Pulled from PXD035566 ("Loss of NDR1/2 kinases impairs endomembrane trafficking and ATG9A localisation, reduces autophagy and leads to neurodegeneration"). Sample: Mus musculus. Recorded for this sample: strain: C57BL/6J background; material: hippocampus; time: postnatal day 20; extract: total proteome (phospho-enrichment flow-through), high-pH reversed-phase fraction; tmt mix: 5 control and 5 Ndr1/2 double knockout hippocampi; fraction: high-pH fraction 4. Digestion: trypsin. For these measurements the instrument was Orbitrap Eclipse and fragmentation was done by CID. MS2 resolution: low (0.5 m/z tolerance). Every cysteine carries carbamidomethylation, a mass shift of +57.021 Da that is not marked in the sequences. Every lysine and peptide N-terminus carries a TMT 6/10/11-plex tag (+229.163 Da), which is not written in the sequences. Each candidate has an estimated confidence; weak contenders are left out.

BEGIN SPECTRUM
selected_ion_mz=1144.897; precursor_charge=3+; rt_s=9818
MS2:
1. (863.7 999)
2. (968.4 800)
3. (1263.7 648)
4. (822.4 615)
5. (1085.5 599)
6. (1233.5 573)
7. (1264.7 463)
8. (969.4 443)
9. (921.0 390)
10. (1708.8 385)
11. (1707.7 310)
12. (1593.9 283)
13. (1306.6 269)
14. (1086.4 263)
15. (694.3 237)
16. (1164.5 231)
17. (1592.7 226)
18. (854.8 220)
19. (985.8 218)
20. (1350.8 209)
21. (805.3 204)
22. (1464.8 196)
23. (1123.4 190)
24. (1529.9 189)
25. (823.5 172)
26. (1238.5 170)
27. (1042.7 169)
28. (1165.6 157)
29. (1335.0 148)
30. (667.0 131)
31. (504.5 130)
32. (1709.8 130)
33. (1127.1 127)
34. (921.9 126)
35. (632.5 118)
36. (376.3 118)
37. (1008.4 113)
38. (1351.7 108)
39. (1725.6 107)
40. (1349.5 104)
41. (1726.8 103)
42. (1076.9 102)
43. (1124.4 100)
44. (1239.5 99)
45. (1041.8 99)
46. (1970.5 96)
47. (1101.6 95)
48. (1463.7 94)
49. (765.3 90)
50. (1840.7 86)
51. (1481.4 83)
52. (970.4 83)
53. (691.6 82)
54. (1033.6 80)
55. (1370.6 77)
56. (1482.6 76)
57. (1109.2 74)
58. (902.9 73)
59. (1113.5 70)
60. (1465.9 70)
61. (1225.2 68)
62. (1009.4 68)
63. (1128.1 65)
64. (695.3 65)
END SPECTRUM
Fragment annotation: y1 (376.3); y3 (694.3); y4 (765.3); y5 (822.4); y6 (1008.4); y7 (1123.4); y8 (1238.5); y12 (1725.6); y12(2+) (863.7); y13 (1840.7); y13(2+) (921.0); y14(2+) (985.8); y15(2+) (1041.8); y16(2+) (1085.5); y19(2+) (1233.5); b5 (805.3); b6 (968.4); b8 (1164.5); b9 (1263.7); b10 (1350.8); b11 (1463.7); b12 (1592.7); b13 (1707.7); b14(2+) (902.9); b21(2+) (1335.0); b22(2+) (1370.6); y9-NH3 (1349.5); y3 iso1 (695.3); y5 iso1 (823.5); b6 iso1 (969.4); y6 iso1 (1009.4); y7 iso1 (1124.4); b8 iso1 (1165.6); y8 iso1 (1239.5); b9 iso1 (1264.7); b10 iso1 (1351.7); y12 iso1 (1726.8)
Interpretation: SFVQNYPVVSIEDPFDQDDWGAW[Trp->Kynurenin]QK (good)
Modifications: oxidation to kynurenine on W23; Formula: C152[13C]8H228N34[15N]2O48; Theoretical neutral mass: 3431.6716 Da; Backbone bonds with an ion: 16 of 24; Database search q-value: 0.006; Taxon: Mus musculus